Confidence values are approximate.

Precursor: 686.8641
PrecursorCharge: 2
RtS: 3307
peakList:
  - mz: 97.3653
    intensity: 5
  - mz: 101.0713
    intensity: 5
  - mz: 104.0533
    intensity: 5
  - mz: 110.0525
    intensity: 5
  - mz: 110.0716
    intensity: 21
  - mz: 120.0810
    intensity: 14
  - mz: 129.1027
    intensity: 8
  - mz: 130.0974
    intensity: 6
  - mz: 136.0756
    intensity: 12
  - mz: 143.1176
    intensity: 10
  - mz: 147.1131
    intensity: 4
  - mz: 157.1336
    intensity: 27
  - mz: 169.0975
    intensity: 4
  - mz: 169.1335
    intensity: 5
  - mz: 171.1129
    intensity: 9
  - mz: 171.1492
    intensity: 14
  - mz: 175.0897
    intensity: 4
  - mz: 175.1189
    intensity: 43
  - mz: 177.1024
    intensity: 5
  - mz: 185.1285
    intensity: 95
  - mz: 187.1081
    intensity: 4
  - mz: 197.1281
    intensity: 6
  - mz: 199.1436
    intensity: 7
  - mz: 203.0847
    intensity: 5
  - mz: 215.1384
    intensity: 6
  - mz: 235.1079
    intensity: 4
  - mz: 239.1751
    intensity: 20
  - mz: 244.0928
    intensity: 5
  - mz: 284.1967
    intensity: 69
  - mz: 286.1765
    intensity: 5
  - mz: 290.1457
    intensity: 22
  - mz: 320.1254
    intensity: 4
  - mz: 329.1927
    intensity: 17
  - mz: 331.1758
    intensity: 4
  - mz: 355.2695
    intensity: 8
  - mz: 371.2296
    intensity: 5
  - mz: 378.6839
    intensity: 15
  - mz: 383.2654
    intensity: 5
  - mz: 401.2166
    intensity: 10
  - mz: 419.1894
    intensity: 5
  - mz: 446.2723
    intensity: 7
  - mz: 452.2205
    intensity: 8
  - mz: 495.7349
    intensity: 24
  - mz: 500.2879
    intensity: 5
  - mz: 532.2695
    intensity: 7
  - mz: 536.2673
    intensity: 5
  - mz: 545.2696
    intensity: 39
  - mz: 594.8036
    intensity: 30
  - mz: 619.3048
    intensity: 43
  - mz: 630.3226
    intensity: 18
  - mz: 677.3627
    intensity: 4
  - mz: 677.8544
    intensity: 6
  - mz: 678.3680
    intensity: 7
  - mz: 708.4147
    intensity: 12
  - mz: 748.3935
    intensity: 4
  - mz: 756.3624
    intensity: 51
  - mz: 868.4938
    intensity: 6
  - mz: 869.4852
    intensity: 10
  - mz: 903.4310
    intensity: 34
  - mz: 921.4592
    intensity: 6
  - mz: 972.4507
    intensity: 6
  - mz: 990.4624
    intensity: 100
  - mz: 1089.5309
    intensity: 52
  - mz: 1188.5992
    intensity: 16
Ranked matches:
1. LAVVSFHSLEDR, near certain, 99%
Modified residues: none; Molecular formula: C61H97N17O19; Monoisotopic mass: 1371.7147 Da; Error: -0.7 ppm; Backbone bonds with an ion: 11 of 11; Source protein: Ribosomal RNA small subunit methyltransferase H (rsmH, A1AZK1); Protein positions: 227-238; Taxon: Paracoccus denitrificans; Order taken from the database: none
Identified fragments:
110.0716,H immonium
120.0810,F immonium
143.1176,internal AV-CO
157.1336,a2
169.0975,internal VS-H2O
171.1129,internal AV
171.1492,internal VV-CO
175.1189,y1
185.1285,b2
187.1081,internal VS
199.1436,internal VV
235.1079,internal SF
284.1967,b3
286.1765,internal VVS
290.1457,y2
355.2695,a4
378.6839,y6++
383.2654,b4
419.1894,y3
452.2205,y7++
495.7349,y8++
532.2695,y4
536.2673,y9-H2O++
545.2696,y9++
594.8036,y10++
619.3048,y5
630.3226,y11++
677.8544,precursor-H2O++
756.3624,y6
903.4310,y7
972.4507,y8-H2O
990.4624,y8
1089.5309,y9
1188.5992,y10

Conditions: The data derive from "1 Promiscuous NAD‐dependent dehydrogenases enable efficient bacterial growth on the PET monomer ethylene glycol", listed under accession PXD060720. Material from Paracoccus denitrificans SD1 was analysed. Cell pellets lysed in detergent with heat and sonication, reduced (TCEP), alkylated (iodoacetamide), SP3 cleanup and tryptic digest, C18 desalting; nanoLC C18 reversed-phase, Orbitrap, data-independent acquisition. Experimental condition: material: cells. Proteins were subjected to digestion with trypsin. The fragmentation method was HCD, and the measurements were made on Orbitrap Exploris 480.